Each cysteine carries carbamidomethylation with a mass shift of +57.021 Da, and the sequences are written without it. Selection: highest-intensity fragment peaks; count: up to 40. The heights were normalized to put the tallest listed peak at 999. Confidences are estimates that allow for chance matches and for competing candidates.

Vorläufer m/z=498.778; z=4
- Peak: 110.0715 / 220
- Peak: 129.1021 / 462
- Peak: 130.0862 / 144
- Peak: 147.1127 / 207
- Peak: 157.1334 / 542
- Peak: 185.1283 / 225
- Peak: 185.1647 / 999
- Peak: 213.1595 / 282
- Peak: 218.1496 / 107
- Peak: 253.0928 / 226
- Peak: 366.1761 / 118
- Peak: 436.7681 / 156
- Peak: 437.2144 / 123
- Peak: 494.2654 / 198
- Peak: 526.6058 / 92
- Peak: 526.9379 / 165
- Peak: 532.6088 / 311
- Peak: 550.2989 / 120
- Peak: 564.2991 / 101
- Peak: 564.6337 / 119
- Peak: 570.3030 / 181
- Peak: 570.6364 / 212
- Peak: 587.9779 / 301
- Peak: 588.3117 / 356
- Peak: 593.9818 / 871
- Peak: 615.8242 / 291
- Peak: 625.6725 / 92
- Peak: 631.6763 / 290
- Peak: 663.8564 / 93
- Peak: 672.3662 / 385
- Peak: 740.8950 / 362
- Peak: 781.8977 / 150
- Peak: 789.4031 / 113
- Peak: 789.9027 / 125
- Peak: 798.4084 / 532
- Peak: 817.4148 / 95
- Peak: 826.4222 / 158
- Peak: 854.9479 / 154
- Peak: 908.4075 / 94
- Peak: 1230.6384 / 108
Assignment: VLAIDHLNEDQLREKAK (prob. 99%)
Modified residues: none
Elemental formula: C86H146N26O28
Bonds covered: 10 of 16
From protein: Troponin T, cardiac muscle (TNNT2, P45379)
Position in protein: 228-244
Order not fixed by the main ion series: N8-D10, Q11-K15
Matched peaks: a2 (185.1647); y15+++ (593.9818); LA-CO internal (157.1334); y13++ (798.4084); y1-H2O (129.1021); y11++ (672.3662); y12++ (740.8950); y13+++ (532.6088); y10++ (615.8242); y16+++ (631.6763); b2 (213.1595); DH internal (253.0928); LA internal (185.1283); immonium H (110.0715); y14+++ iso1 (570.6364); y1 (147.1127); y12+++ (494.2654); y14+++ (570.3030); y7++ (436.7681); y14++ (854.9479); y1-NH3 (130.0862); y13-NH3++ (789.9027); AIDH internal (437.2144); IDH internal (366.1761); y13-H2O++ (789.4031); y10 (1230.6384); y2 (218.1496); y11-NH3++ (663.8564)

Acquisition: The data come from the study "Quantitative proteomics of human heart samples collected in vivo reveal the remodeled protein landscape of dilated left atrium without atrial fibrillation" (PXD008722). Organism of origin: Homo sapiens. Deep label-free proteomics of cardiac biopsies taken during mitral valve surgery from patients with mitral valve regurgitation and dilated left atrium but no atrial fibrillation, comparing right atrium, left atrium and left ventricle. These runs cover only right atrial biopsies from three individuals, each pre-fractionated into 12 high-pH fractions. Recorded for this sample: material: right atrium biopsy; clinical group: mitral valve regurgitation; fraction: 1. Digested with trypsin. Acquired on Q Exactive with HCD.